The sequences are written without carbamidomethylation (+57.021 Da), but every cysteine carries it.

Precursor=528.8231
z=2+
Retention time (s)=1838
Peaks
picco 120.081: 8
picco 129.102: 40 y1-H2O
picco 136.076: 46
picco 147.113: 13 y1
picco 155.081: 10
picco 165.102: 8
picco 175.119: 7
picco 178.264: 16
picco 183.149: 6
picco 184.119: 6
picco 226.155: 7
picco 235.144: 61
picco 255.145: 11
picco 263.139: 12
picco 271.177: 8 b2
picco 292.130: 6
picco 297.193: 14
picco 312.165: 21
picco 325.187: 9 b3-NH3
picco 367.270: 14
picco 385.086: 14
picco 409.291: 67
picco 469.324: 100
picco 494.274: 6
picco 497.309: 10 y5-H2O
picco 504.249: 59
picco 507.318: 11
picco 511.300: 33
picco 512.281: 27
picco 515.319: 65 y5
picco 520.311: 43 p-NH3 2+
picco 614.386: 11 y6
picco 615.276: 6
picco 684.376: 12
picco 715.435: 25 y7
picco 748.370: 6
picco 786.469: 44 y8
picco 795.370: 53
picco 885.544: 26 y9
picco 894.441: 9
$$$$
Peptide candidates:
1. K[Carbamyl]VATVPGTLK (prob. 80%)
2. [Carbamyl]-KVATVPGTLK (prob. 10%)
Organism: Mus musculus
Measured neutral mass: 1055.632 Da

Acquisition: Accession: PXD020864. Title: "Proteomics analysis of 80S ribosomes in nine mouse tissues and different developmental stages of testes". Species: Mus musculus. Conditions of this sample: material: liver; time: adult; extract: 80S ribosome (monosome) proteins. enzyme=trypsin. MS/MS on Orbitrap Fusion Lumos, fragmentation by HCD.